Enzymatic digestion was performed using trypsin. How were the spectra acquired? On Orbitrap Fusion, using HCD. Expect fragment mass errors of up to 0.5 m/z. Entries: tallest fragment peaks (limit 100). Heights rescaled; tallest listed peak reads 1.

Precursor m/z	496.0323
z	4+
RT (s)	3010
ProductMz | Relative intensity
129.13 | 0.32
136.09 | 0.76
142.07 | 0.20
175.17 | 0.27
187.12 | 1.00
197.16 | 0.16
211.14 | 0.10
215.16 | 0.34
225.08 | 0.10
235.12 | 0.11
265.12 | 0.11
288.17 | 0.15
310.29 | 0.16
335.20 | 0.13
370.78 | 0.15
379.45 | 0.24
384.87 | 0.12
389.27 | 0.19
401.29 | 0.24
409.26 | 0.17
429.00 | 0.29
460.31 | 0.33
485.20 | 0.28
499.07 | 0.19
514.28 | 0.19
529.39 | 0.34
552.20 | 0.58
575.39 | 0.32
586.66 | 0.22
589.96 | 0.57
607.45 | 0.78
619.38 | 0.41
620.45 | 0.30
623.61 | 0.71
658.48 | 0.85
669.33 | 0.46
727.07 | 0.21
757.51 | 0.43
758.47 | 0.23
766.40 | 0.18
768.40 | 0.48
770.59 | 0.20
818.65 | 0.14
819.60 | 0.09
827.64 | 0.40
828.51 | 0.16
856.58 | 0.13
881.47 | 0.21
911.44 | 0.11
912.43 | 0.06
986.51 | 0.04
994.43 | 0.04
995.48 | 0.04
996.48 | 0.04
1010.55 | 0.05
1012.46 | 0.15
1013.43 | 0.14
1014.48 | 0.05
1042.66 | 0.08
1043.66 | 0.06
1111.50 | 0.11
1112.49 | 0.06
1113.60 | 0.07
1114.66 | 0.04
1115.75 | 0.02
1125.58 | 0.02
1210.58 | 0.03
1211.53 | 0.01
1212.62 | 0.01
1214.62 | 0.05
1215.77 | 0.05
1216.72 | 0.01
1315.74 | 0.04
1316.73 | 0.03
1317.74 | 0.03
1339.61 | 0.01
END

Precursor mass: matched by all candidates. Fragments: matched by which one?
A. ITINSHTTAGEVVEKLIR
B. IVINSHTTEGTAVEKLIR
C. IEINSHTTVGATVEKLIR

Answer: A

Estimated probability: 99%
Explained peaks: 175.17 (y1), 187.12 (a2), 197.16 (b2-H2O), 215.16 (b2), 265.12 (y4++ or b5++), 288.17 (y2), 310.29 (b3-H2O), 379.45 (y6++), 401.29 (y3), 429.00 (y7++), 485.20 (y13+++), 499.07 (b10++), 514.28 (y14+++), 529.39 (y4), 552.20 (y15+++), 589.96 (y16+++), 623.61 (y17+++), 658.48 (y5), 727.07 (y13++ or b14++), 757.51 (y6), 758.47 (y6 M+1), 770.59 (y14++), 818.65 (y15-H2O++), 827.64 (y15++), 856.58 (y7), 1042.66 (y9), 1043.66 (y9 M+1), 1113.60 (y10), 1114.66 (y10 M+1), 1125.58 (b11), 1214.62 (y11), 1215.77 (y11 M+1), 1315.74 (y12), 1316.73 (y12 M+1)